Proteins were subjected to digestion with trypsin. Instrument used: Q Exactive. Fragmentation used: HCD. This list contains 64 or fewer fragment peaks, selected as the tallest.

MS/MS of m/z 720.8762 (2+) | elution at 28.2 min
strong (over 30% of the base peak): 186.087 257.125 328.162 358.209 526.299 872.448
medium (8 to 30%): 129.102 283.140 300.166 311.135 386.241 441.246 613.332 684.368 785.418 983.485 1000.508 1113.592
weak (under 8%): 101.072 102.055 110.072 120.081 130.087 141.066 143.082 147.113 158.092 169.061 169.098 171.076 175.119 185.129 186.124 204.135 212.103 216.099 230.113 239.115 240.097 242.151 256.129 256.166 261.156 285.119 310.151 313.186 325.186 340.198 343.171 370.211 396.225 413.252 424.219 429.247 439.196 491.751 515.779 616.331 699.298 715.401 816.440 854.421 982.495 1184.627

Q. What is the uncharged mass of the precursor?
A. Result 1439.738 Da; calc: (m/z − 1.00728) × 2.

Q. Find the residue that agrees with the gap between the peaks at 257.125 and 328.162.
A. It works out to 71.037, which fits alanine (A) (residue mass 71.037).

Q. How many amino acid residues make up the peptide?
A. Peptide length = 16 residues.

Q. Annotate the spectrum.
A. 147.11 [y1], 204.14 [y2], 261.16 [y3], 358.21 [y4], 429.25 [y5], 526.30 [y6], 613.33 [y7], 684.37 [y8], 785.42 [y9], 872.45 [y10], 1000.51 [y11], 1113.59 [y12], 1184.63 [y13], 186.09 [b2], 257.13 [b3], 328.16 [b4], 441.25 [b5], 129.10 [y1-18], 130.09 [y1-17], 186.12 [y2-18], 340.20 [y4-18], 982.50 [y11-18], 983.49 [y11-17], 491.75 [y11-18(2+)], 169.06 [b2-17], 239.12 [b3-18], 240.10 [b3-17], 310.15 [b4-18], 311.14 [b4-17], 424.22 [b5-17], 158.09 [a2], 300.17 [a4], 413.25 [a5], 143.08 [internal-AA], 169.10 [internal-PA], 185.13 [internal-AL], 212.10 [internal-PGG], 216.10 [internal-QS], 242.15 [internal-LQ], 256.13 [internal-ASP], 256.17 [internal-AAL], 283.14 [internal-APGG], 313.19 [internal-ALQ], 370.21 [internal-NAAL], 101.07 [imm Q]

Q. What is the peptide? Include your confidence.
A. ANAALQSTASPAPGGK
P(correct): 0.99
Next best: n/a

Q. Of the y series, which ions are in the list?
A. y1, y2, y3, y4, y5, y6, y7, y8, y9, y10, y11, y12 and y13.

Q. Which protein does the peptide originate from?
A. Brahma associated protein 155 kDa (mor, Q9VF03), residues 363 to 378.